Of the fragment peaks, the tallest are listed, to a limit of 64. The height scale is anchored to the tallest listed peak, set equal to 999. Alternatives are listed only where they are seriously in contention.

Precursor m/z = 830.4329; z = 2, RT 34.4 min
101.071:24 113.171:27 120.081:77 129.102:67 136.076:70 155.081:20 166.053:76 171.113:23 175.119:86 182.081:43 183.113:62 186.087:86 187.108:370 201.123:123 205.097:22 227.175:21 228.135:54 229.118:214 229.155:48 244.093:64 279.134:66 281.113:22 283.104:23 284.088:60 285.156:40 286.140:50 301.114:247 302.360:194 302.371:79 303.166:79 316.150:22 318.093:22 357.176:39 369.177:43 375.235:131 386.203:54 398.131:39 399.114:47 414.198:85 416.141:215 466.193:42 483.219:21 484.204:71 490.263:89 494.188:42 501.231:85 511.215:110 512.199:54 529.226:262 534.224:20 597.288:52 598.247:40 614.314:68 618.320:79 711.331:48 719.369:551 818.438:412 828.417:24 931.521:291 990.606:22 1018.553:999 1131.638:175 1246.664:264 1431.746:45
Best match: IDGQDISLVTQDSLR - very high
Elemental formula: C69H118N20O27
Theoretical neutral mass: 1658.8475 Da
Precursor mass error: +2.2 ppm
Matched intensity: 70%
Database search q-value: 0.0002
Precursor neutral mass: 1658.851 Da
Termini: one end was not made by the enzyme
Fragment annotation:
101.071 24 Q immonium
113.171 27 ?
120.081 77 ?
129.102 67 ?
136.076 70 ?
155.081 20 ?
166.053 76 ?
171.113 23 ?
175.119 86 y1
182.081 43 ?
183.113 62 ?
186.087 86 int. GQ
187.108 370 ?
201.123 123 a2
205.097 22 ?
227.175 21 ?
228.135 54 ?
229.118 214 b2
229.155 48 ?
244.093 64 int. QD
279.134 66 ?
281.113 22 ?
283.104 23 ?
284.088 60 ?
285.156 40 ?
286.140 50 b3
301.114 247 int. DGQ
302.360 194 ?
302.371 79 ?
303.166 79 ?
316.150 22 int. DIS
318.093 22 ?
357.176 39 int. QDI
369.177 43 ?
375.235 131 y3
386.203 54 a4
398.131 39 ?
399.114 47 ?
414.198 85 b4
416.141 215 int. DGQD
466.193 42 ?
483.219 21 ?
484.204 71 ?
490.263 89 y4
494.188 42 ?
501.231 85 a5
511.215 110 b5-H2O
512.199 54 b5-NH3
529.226 262 b5
534.224 20 ?
597.288 52 ?
598.247 40 ?
614.314 68 ?
618.320 79 y5
711.331 48 b7-H2O
719.369 551 y6
818.438 412 y7
828.417 24 ?
931.521 291 y8
990.606 22 ?
1018.553 999 y9
1131.638 175 y10
1246.664 264 y11
1431.746 45 y13

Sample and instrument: Biological source: Legionella pneumophila. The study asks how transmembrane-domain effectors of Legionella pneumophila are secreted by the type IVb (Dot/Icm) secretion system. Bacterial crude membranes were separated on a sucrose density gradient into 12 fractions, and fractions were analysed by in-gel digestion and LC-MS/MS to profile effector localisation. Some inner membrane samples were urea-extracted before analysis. Peptides were generated by digestion with trypsin. The fragmentation method was HCD, and the measurements were made on Q Exactive.